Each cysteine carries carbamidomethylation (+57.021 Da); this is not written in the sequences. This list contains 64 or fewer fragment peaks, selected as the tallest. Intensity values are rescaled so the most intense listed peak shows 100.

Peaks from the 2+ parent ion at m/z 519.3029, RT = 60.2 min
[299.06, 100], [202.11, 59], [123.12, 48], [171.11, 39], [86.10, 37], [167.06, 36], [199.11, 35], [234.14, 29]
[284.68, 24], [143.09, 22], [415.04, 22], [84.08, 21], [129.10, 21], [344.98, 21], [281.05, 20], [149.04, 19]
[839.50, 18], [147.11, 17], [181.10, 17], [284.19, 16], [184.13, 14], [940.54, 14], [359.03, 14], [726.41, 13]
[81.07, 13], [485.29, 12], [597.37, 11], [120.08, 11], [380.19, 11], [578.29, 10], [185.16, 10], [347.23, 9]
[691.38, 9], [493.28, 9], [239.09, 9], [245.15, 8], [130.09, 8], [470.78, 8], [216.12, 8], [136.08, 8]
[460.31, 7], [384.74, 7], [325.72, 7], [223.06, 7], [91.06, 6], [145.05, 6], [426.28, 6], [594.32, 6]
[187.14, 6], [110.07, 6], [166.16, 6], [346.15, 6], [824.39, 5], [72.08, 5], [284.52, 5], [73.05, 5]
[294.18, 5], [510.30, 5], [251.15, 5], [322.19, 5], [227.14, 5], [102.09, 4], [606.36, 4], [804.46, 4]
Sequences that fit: {"PTIEHLLSK": "99%"}
Modifications: none
Chemical formula: C47H80N12O14
Calculated monoisotopic mass: 1036.5917 Da
Explained intensity: 38%
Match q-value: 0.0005
Protein: Phosphoglycerate kinase (Esi_0151_0005, D8LFP9)
Position in protein: 89-97
Protein's organism: Ectocarpus siliculosus
Residues the ladder does not order: none
Ions assigned:
147.11: y1
234.14: y2
347.23: y3
460.31: y4
597.37: y5
726.41: y6
839.50: y7
940.54: y8
470.78: y8 2+
199.11: b2
578.29: b5
691.38: b6
804.46: b7
129.10: y1-H2O
130.09: y1-NH3
181.10: b2-H2O
294.18: b3-H2O
171.11: a2
510.30: p-H2O 2+
380.19: internal-IEH
493.28: internal-IEHL
84.08: Imm-K-NH3
86.10: Imm-L/I
110.07: Imm-H

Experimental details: Sample source (organism): Ectocarpus siliculosus. Conditions of this sample: strain: Ec32; material: histones from isolated nuclei; extract: acid-extracted histones, SDS-PAGE gel band, protease digest. The enzyme used for digestion was trypsin. For these measurements the instrument was Q Exactive HF-X and fragmentation was done by HCD.